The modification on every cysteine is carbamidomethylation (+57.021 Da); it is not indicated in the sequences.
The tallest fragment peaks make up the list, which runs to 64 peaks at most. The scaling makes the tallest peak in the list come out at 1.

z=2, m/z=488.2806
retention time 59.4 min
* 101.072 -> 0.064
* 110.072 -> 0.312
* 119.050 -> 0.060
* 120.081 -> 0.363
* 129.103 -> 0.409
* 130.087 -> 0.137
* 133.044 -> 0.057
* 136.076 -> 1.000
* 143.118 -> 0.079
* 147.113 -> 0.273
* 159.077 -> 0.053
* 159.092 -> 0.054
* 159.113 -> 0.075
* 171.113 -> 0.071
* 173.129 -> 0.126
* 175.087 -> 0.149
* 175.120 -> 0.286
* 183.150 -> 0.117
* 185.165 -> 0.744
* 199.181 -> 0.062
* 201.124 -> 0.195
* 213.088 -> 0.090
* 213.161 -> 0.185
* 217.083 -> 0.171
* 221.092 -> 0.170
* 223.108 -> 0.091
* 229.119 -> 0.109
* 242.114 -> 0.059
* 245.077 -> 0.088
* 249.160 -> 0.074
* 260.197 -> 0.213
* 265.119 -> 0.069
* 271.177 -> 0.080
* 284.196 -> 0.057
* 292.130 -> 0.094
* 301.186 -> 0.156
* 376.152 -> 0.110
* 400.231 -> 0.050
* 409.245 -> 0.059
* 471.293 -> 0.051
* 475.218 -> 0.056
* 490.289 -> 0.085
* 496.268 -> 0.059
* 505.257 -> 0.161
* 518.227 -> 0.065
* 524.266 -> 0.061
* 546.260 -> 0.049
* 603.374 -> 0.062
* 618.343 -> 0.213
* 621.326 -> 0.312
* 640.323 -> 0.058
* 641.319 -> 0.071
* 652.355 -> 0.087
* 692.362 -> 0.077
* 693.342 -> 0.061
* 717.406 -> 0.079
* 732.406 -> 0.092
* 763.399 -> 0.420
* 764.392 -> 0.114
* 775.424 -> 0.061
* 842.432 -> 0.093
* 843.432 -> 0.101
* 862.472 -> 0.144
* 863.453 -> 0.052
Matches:
* IVAAPDYVK 0.99
Monoisotopic mass: 974.5437 Da
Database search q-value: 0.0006
Precursor neutral mass: 974.547 Da
Residues the ladder does not order: P5-D6, Y7-V8
Labelled peaks:
y1 +K: 147.113
y3 +YV: 409.245
y5 +PD: 621.326
y6 +A: 692.362
y7 +A: 763.399
y8 +V: 862.472
b2 +IV: 213.161
b3 +A: 284.196
y1-H2O: 129.103
y1-NH3: 130.087
a2: 185.165
int(PDY): 376.152
int(PDYV): 475.218
immonium Y: 136.076

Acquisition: Peptides were produced with trypsin as the protease. Note that fragmentation was by HCD.